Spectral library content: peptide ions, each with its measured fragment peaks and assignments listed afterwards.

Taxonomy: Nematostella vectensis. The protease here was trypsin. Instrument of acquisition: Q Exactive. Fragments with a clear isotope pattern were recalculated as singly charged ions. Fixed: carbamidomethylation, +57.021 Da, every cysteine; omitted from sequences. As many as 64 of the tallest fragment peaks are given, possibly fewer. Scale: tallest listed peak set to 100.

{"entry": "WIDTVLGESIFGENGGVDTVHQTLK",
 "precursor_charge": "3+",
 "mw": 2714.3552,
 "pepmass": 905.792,
 "productMz": [272.176, 1601.791, 2101.052, 1809.881, 1464.740, 1987.970, 1395.652, 1454.724, 1263.612, 2416.190, 302.153, 626.363, 1268.656, 1549.826, 816.399, 1508.736, 203.085, 1149.565, 255.149, 941.503, 1577.820, 1801.899, 300.172, 1154.622, 1436.737, 826.478, 1279.663, 597.301, 615.310, 298.139, 2084.038, 1252.680, 1062.530, 564.316, 1714.876, 1105.637, 679.340, 1097.590, 1577.835, 516.245, 200.143, 398.172, 558.203, 2200.115, 629.238, 897.433, 361.243, 1969.952, 1397.682, 1791.881, 916.468, 316.149, 489.303, 487.167, 228.135, 498.236, 187.087, 873.500, 1351.713, 415.192, 271.177, 415.240, 776.427, 429.236],
 "relInt": [100, 93, 82, 79, 78, 66, 64, 62, 55, 45, 45, 42, 37, 36, 35, 33, 32, 31, 31, 30, 28, 26, 24, 21, 20, 20, 20, 20, 19, 19, 18, 18, 17, 17, 17, 16, 15, 15, 15, 15, 14, 14, 13, 13, 13, 13, 13, 12, 12, 12, 11, 11, 11, 11, 11, 11, 10, 10, 10, 10, 10, 9, 9, 9],
 "assignment": ["a2", "y15", "y20", "", "", "y19", "", "y14", "", "y23", "", "y5", "y12", "", "", "", "", "", "", "y8", "", "y17", "b2", "y11", "", "y7", "", "b5-18", "b5", "DTV-18 internal", "y20-17", "", "", "", "y16", "", "", "y10", "", "b4", "", "", "", "y21", "", "", "y3", "y19-18", "y13", "", "", "DTV internal", "y4", "", "", "b4-18", "", "", "", "b3", "", "", "", "IDTV internal"]}
Probability: 99%

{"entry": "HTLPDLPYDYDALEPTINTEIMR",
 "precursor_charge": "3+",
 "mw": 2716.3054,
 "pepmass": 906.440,
 "productMz": [1074.561, 1401.634, 1810.904, 677.362, 1203.601, 654.240, 763.374, 1052.504, 977.498, 376.150, 2263.117, 876.454, 1469.694, 951.446, 1316.689, 794.442, 1643.770, 997.492, 659.351, 1330.604, 937.477, 1793.923, 279.098, 251.150, 1099.531, 1583.699, 649.342, 1514.700, 879.437, 779.396, 1056.546, 564.279, 201.124, 708.364, 243.134, 780.411, 352.198, 1713.823, 419.243, 364.234, 350.133, 725.285, 1254.611, 1193.628, 1185.589, 971.537, 314.172, 1259.561, 1258.571, 1387.725, 280.166, 199.108, 239.113, 290.161, 967.406, 394.125, 526.763, 1026.499],
 "relInt": [100, 24, 23, 23, 18, 14, 10, 9, 8, 7, 7, 6, 6, 6, 6, 5, 4, 4, 4, 4, 4, 4, 4, 3, 3, 3, 3, 3, 3, 2, 2, 2, 2, 2, 2, 2, 2, 2, 1, 1, 1, 1, 1, 1, 1, 1, 1, 1, 1, 1, 1, 1, 1, 1, 1, 1, 1, 1],
 "assignment": ["y9", "b12", "", "b6", "y10", "PYDYD internal", "y6", "b9", "y8", "PYD internal", "", "y7", "", "", "y11", "", "b14", "", "b6-18", "b11", "b8", "", "YD internal", "", "", "", "y5", "b13", "", "", "y9-18", "b5", "", "", "LE internal", "", "b3", "", "y3", "", "YDA internal", "", "", "", "y10-18", "", "ALE internal", "", "", "y12", "", "PT internal", "b2", "", "", "DYD internal", "", ""]}
Probability: 99%

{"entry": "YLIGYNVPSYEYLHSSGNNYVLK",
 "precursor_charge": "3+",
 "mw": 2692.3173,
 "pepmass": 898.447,
 "productMz": [1870.894, 947.477, 249.160, 277.155, 1107.508, 2304.092, 521.249, 1118.559, 946.476, 1205.494, 981.499, 1969.959, 1852.885, 335.136, 1223.502, 2395.243, 1512.637, 2417.176, 1268.535, 2084.003, 1323.574, 1305.563, 634.338, 734.277, 260.197, 749.382, 434.204, 1231.643, 890.401, 278.113, 1424.613, 1369.585, 2247.072, 1349.576, 406.208, 477.198, 894.467, 850.418, 502.265, 1394.708, 547.290, 1406.601, 1266.545, 448.216, 334.139, 1523.749, 753.344, 640.261, 1773.851, 334.176, 1484.637, 186.124, 733.274, 262.086, 977.436, 519.293, 1367.593, 1079.455, 1611.709, 359.266, 972.443, 799.746, 1724.791, 363.179],
 "relInt": [100, 44, 27, 27, 25, 20, 19, 17, 14, 13, 13, 12, 11, 10, 10, 9, 9, 9, 8, 8, 8, 6, 6, 6, 5, 5, 5, 5, 5, 5, 5, 5, 5, 4, 4, 4, 4, 4, 4, 4, 4, 4, 4, 4, 3, 3, 3, 3, 3, 3, 3, 3, 3, 2, 2, 2, 2, 2, 2, 2, 2, 2, 2, 2],
 "assignment": ["y16", "", "a2", "b2", "", "y20", "", "y10", "", "", "y9", "y17", "y16-18", "GYN internal", "", "", "", "y21", "", "y18", "", "", "", "", "y2", "", "GYNV internal", "y11", "", "YN internal", "", "", "y19", "", "", "PSYE internal", "y8", "", "", "y12", "", "", "", "IGYN internal", "", "y13", "PSYEYL internal", "PSYEY internal", "y15", "IGY internal", "", "", "", "", "", "", "", "", "", "y3", "", "", "", ""]}
Probability: 99%